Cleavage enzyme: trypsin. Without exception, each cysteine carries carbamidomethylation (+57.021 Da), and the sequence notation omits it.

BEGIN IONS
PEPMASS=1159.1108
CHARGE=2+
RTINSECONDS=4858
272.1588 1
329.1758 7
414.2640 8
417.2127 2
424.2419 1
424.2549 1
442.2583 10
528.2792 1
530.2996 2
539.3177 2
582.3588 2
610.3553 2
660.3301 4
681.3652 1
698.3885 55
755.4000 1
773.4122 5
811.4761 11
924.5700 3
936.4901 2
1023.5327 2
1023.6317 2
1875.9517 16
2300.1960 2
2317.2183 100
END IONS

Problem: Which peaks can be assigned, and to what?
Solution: 417.2127 [y3], 530.2996 [y4], 698.3885 [y6], 811.4761 [y7], 924.5700 [y8], 1023.6317 [y9], 1875.9517 [y16], 1023.5327 [y18^2+], 272.1588 [b3], 329.1758 [b4], 442.2583 [b5], 539.3177 [b6], 610.3553 [b7], 773.4122 [b8], 936.4901 [b9], 681.3652 [y6-NH3], 424.2549 [b5-H2O], 755.4000 [b8-H2O], 582.3588 [a7], 2317.2183 [precursor]

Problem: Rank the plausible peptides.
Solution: TGIGLPAYYNDEVIIPALQNR
How sure: almost certain

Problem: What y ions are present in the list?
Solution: y3, y4, y6, y7, y8, y9, y16 and y18.

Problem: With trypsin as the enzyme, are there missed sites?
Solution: No missed sites.

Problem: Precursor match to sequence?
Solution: m/z calculated: 1159.1130. Resulting error: -1.9 ppm.

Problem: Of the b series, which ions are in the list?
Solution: b3, b4, b5, b6, b7, b8 and b9.